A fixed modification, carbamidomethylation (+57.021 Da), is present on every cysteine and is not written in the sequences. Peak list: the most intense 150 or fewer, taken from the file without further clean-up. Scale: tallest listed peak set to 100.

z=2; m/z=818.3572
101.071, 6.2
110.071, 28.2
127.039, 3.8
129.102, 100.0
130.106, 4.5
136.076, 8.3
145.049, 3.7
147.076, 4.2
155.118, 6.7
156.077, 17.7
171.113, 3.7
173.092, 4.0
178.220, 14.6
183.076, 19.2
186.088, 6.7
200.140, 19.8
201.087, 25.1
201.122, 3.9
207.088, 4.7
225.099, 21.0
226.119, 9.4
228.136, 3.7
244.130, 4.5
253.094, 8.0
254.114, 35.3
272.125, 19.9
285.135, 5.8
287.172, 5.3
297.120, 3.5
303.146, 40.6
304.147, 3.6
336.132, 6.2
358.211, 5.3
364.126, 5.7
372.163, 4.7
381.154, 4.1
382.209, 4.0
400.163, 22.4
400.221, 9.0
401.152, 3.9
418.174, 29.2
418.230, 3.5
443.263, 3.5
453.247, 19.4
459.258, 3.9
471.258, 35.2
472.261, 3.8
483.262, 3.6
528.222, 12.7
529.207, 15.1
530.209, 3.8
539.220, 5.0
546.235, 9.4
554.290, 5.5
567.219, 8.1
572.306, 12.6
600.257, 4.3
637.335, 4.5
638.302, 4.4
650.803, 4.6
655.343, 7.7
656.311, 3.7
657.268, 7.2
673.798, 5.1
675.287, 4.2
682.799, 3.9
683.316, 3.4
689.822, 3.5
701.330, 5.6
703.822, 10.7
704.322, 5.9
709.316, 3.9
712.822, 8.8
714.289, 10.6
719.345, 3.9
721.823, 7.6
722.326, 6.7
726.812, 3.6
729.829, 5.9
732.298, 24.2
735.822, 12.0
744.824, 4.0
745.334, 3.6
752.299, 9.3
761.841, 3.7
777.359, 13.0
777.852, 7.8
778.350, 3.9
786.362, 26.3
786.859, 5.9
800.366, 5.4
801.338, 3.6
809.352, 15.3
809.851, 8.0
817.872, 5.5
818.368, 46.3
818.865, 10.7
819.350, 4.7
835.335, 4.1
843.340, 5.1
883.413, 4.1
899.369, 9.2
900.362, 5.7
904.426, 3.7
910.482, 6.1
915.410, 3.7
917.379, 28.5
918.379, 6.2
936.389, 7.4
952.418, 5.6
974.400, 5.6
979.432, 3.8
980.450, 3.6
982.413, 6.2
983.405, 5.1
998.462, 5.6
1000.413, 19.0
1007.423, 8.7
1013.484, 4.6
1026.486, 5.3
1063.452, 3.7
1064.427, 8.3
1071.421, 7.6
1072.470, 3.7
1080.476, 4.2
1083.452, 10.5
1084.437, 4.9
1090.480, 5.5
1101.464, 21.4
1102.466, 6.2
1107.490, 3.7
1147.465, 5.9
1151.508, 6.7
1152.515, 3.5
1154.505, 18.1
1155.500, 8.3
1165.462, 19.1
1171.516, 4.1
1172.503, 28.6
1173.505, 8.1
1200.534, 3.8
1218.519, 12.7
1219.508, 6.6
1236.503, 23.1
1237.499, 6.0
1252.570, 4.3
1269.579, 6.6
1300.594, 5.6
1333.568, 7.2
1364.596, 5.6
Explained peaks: imm. Q 101.071; imm. H 110.071; a2 173.092; b2-H2O 183.076; internal GQ 186.088; internal AK 200.140; b2 201.087; internal DH-CO 225.099; a3 244.130; internal DH 253.094; b3-H2O 254.114; b3 272.125; y2-H2O 285.135; internal SAK 287.172; y2 303.146; y2 13C 304.147; internal SAKA 358.211; internal QDH 381.154; b4-H2O 382.209; y3-H2O 400.163; b4 400.221; y3 418.174; a5 443.263; b5-H2O 453.247; b5 471.258; b5 13C 472.261; y4-H2O 528.222; y4-NH3 529.207; y4-NH3 13C 530.209; y4 546.235; b6-H2O 554.290; b6 572.306; y12-CH4SO++ 650.803; b7-CH4SO 655.343; y5-H2O 657.268; y12-H2O++ 673.798; y12++ 682.799; b7-H2O 701.330; y13-H2O++ 709.316; y6-H2O 714.289; b7 719.345; b14-H2O++ 726.812; y6 732.298; b14++ 735.822; y14++ 761.841; prec-CH4SO++ 786.362; prec-CH4SO++ 13C 786.859; prec-H2O++ 809.352; prec-H2O++ 13C 809.851; y8-H2O 899.369; b9 904.426; y8 917.379; y8 13C 918.379; y9-CH4SO 1000.413; b11-CH4SO 1026.486; b11-H2O 1072.470; b11 1090.480; y10-CH4SO 1101.464; y10-CH4SO 13C 1102.466; y10 1165.462; y11-CH4SO 1172.503; y11-CH4SO 13C 1173.505; b12-H2O 1200.534; y11 1236.503; y11 13C 1237.499; b13-CH4SO 1269.579; y12-CH4SO 1300.594; b13 1333.568; y12 1364.596
Top hit: [+42.0106]-ASAKATM[+15.9949]GQGEQDHF - very high
PTMs: acetylation on the N-terminus and oxidation on M7
Error: +0.2 ppm
Share of listed intensity explained: 57%
Bonds covered: 12 of 14
Precursor neutral mass: 1634.700 Da

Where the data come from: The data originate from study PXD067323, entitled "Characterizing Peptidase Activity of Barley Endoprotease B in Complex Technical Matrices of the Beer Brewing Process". Organisms in this study: Hordeum vulgare subsp. vulgare and Komagataella phaffii. The study characterises the cleavage specificity of recombinant barley endoprotease B, secreted by Komagataella phaffii, in four brewing matrices (raw barley, malt, wort and beer). Matrix extracts were incubated in triplicate with the enzyme or with water as a reference. Released peptides were analysed by peptidomics to derive cleavage motifs and gluten peptide hydrolysis. A protease was not used on the sample before the peptides were measured. Instrument and fragmentation method: Orbitrap Fusion Lumos, HCD.